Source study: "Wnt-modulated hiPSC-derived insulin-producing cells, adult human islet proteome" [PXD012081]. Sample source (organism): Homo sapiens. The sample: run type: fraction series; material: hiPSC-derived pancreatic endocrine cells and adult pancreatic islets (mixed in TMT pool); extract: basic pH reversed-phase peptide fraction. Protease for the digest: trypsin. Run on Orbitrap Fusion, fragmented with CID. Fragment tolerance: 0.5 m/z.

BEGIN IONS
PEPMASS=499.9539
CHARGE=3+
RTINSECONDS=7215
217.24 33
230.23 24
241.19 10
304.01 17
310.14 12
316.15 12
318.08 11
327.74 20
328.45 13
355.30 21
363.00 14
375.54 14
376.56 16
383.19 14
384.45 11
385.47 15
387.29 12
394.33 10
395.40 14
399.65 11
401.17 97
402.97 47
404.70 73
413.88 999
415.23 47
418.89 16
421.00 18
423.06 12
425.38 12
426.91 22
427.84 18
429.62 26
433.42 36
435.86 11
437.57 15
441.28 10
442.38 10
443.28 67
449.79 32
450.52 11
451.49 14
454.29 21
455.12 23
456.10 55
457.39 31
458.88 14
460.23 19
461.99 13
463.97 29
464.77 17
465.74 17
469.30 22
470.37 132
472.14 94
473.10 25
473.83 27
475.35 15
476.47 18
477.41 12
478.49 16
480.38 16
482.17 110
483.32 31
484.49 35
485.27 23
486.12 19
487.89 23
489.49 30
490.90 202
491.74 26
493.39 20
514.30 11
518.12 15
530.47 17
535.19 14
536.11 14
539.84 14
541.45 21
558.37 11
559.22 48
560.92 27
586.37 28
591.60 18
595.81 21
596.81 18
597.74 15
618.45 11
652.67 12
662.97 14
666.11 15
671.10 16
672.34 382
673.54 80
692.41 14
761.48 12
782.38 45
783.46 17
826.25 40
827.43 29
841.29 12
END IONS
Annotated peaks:
y8 2+ or b6 2+ 413.88
y4-NH3 455.12
y9 2+ or b7 2+ 470.37
y4 472.14
y4 13C 473.10
b4 or y6 672.34
What it could be:
1) [+229.1629]-DLTIPGLSPAER - 80%
Observed mass: 1496.840 Da